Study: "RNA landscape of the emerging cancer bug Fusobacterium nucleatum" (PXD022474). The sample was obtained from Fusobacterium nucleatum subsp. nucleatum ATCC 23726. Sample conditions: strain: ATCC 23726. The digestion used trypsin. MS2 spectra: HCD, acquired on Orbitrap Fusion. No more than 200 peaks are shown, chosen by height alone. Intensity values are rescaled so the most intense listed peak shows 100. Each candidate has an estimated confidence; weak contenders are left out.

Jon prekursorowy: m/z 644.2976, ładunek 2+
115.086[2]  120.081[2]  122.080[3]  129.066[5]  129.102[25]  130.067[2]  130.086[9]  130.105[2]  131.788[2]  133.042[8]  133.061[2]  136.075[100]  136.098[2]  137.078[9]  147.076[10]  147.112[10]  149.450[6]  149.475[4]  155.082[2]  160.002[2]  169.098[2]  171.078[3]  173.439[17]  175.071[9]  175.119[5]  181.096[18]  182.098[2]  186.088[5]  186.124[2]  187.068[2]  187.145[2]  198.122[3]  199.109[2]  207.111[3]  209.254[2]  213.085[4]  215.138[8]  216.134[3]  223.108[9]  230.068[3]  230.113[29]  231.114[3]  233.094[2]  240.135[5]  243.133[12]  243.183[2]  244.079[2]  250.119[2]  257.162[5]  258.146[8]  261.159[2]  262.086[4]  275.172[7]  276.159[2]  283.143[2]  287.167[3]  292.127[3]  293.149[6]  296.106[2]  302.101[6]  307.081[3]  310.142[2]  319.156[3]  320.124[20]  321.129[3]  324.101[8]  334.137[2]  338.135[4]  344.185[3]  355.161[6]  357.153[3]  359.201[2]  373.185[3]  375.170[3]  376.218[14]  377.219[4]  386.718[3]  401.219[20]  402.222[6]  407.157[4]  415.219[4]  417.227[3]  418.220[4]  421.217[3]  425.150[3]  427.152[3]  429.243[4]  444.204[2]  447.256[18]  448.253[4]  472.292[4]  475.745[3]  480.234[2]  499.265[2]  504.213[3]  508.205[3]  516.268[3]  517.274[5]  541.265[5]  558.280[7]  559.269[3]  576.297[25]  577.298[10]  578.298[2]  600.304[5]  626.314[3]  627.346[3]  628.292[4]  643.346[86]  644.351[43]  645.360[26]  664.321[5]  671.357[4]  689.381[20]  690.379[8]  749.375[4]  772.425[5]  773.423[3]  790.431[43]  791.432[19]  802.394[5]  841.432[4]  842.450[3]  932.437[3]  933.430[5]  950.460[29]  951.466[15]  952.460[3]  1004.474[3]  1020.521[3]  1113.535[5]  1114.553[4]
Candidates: {"SSYC[Carbamidomethyl]TIEATQK": 0.99}
Elemental formula: C53H86N14O21S
Calculated mass: 1286.5813 Da
Precursor error: -0.5 ppm
Share of listed intensity explained: 54%
Species: Fusobacterium nucleatum
Residues the ladder does not order: none
Ions assigned: y1-18 = 129.102 | y1-17 = 130.086 | y1-18 isotope = 130.105 | immonium C(cam) = 133.042 | immonium Y = 136.075 | immonium Y isotope = 137.078 | a2 = 147.076 | y1 = 147.112 | b2 = 175.071 | internal TI-28 = 187.145 | internal TI = 215.138 | internal TQ = 230.113 | internal TQ isotope = 231.114 | internal IE = 243.133 | y2-18 = 257.162 | y2-17 = 258.146 | internal C[Carbamidomethyl]T = 262.086 | y2 = 275.172 | internal YC[Carbamidomethyl]-28 = 296.106 | a3 = 310.142 | b3-18 = 320.124 | b3-18 isotope = 321.129 | internal YC[Carbamidomethyl] = 324.101 | b3 = 338.135 | internal C[Carbamidomethyl]TI = 375.170 | y3 = 376.218 | y3 isotope = 377.219 | y7-18^2+ = 386.718 | internal TIEA = 415.219 | internal YC[Carbamidomethyl]T = 425.150 | y4-18 = 429.243 | y4 = 447.256 | internal C[Carbamidomethyl]TIE = 504.213 | y5-18 = 558.280 | y5-17 = 559.269 | y5 = 576.297 | y5 isotope = 577.298 | y5 2nd isotope = 578.298 | y6 = 689.381 | y6 isotope = 690.379 | y7-18 = 772.425 | y7-18 isotope = 773.423 | y7 = 790.431 | y7 isotope = 791.432 | y8-17 = 933.430 | y8 = 950.460 | y8 isotope = 951.466 | y9 = 1113.535